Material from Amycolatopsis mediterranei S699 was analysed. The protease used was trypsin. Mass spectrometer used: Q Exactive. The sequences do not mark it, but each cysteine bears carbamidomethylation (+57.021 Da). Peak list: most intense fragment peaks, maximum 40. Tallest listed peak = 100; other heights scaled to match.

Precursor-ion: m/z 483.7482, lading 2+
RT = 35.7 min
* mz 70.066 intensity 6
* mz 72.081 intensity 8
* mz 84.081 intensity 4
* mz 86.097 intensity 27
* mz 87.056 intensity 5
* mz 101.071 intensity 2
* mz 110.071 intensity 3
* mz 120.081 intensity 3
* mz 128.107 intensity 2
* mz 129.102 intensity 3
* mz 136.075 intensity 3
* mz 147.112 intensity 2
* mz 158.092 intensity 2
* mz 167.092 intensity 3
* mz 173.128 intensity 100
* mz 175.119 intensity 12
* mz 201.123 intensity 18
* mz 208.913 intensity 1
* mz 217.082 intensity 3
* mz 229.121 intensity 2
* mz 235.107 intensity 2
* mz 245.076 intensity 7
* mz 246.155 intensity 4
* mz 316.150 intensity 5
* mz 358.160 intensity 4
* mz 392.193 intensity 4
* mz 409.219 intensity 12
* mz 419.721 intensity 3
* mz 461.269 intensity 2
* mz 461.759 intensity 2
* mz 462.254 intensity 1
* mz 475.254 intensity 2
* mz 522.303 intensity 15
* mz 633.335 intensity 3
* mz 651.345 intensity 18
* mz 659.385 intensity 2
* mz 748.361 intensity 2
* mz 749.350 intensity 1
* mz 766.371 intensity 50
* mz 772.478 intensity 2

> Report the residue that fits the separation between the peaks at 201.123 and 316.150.
Taking the difference yields 115.027, in agreement with aspartate (D), residue mass 115.027.

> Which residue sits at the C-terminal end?
R = arginine.

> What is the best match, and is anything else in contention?
- SLDELYAR, 99%

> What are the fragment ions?
L/I immonium 86.097 | Y immonium 136.075 | y1-NH3 158.092 | a2 173.128 | y1 175.119 | b2 201.123 | internal DE-CO 217.082 | internal YA 235.107 | internal DE 245.076 | y2 246.155 | b3 316.150 | internal LDE 358.160 | y3-NH3 392.193 | y3 409.219 | y4 522.303 | y5-H2O 633.335 | y5 651.345 | y6-H2O 748.361 | y6-NH3 749.350 | y6 766.371

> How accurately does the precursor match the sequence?
The calculated value is m/z 483.7482, and the resulting error is 0.0 ppm.

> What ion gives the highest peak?
Ion: a2. m/z: 173.128. Corresponds to the first 2 residues (SL), charge 1+, minus CO.

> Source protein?
Patatin-like phospholipase (RAM_01250, A0A9R0U5P3), residues 50 to 57.

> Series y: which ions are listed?
y1, y2, y3, y4, y5 and y6.